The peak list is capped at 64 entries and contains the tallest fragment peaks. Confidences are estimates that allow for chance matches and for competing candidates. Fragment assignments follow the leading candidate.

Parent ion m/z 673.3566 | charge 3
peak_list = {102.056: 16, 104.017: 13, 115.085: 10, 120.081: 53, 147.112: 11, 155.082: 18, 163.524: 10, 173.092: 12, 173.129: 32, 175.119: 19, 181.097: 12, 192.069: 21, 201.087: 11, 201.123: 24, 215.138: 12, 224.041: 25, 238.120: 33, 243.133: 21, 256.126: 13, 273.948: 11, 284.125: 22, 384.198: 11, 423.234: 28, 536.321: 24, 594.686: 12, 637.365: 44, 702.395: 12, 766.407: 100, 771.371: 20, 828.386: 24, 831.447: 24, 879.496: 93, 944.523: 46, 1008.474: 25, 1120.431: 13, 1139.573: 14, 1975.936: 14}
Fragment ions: 175.119 y1+, 423.234 y3+, 536.321 y4+, 637.365 y5+, 766.407 y6+, 879.496 y7+, 831.447 y15++, 771.371 b7+, 828.386 b8+, 1139.573 b11+, 1008.474 b10-H2O+, 102.056 a1+, 155.082 int(GP), 215.138 int(TL), 243.133 int(IE), 284.125 int(EGP), 120.081 immonium F
Leading candidate: ERAIN[+0.9840]GEGPTLIETLTFR
Estimated probability: 0.90
PTMs: deamidation on N5
Mass error: -0.0 ppm
Matched intensity: 62%
Backbone bonds with an ion: 9 of 17
Protein match: Pyruvate dehydrogenase E1 component subunit alpha (pdhA, P21881)
Position in protein: 253-270
Protein's organism: Bacillus subtilis
Observed mass: 2017.048 Da
Order taken from the database: E1-A3, I4-E7, P9-L11, T16-F17

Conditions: The origin of the sample is Bacillus subtilis subsp. subtilis str. 168. Recorded for this sample: strain: 168. Proteolysis was carried out with trypsin. The mass spectrometer used for acquisition was Q Exactive.